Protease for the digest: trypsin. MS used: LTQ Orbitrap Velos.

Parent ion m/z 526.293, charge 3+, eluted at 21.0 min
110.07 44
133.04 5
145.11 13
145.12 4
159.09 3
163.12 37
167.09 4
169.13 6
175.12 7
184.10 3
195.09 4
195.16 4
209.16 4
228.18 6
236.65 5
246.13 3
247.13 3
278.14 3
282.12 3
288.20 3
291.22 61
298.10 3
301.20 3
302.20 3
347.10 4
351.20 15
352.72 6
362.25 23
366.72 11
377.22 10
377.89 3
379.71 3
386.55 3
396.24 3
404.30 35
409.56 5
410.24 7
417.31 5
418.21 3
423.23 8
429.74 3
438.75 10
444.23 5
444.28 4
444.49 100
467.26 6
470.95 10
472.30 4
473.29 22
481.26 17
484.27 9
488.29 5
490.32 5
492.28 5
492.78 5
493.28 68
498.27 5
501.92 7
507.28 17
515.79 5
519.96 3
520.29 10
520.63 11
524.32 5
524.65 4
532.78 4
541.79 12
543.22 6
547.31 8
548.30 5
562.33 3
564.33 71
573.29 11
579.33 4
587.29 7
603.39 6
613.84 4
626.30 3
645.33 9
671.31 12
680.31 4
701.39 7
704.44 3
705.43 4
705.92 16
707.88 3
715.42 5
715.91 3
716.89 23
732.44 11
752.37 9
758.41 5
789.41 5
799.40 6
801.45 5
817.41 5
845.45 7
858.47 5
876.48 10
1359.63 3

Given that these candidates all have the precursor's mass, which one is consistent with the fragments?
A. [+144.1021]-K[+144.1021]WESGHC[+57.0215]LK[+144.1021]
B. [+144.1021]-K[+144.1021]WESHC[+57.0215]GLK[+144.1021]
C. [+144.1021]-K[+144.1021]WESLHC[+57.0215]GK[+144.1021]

Answer: A, [+144.1021]-K[+144.1021]WESGHC[+57.0215]LK[+144.1021]. Counting the matched b and y ions gives 20 for A, 14 for B and 13 for C.

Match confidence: firm, 99%
Annotation:
564.33  y(3)
291.22  y(1)
110.07  Imm-H
404.30  y(2)
507.28  b(6)++
351.20  y(4)++
145.11  tag ion
520.63  p-NH3+++
366.72  b(3)++
732.44  b(3)
876.48  b(5)
520.29  p-H2O+++
438.75  b(5)++
423.23  y(6)++
547.31  y(3)-NH3
845.45  y(6)
701.39  y(4)
410.24  b(4)++
587.29  b(7)++
603.39  b(2)
801.45  b(4)-H2O
417.31  b(1)
758.41  y(5)
858.47  b(5)-H2O
548.30  y(3)-NH3 isotope
133.04  Imm-C(cam)
498.27  b(6)-H2O++
209.16  b(1)++
302.20  b(2)++
704.44  a(3)
159.09  Imm-W
429.74  b(5)-H2O++
379.71  y(5)++
282.12  SGH internal